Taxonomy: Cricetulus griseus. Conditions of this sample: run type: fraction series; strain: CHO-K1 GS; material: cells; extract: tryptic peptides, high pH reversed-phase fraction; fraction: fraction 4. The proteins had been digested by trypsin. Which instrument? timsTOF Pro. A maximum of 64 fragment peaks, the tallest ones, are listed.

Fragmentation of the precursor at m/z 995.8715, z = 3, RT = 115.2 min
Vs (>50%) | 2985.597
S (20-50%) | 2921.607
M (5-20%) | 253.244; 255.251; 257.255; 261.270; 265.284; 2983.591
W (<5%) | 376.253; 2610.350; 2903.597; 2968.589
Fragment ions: 376.253 (b1+), 2610.350 (y17+), 2985.597 (precursor+)
Rank 1: (tmtpro)-APM(ox)FVMGVNQDK(tmtpro)YDNSLK(tmtpro)
Match probability: 25%
Competing matches: (tmtpro)-APMFVM(ox)GVNQDK(tmtpro)YDNSLK(tmtpro) (25%); something unlisted (50%)
Neutral mass: 2984.593 Da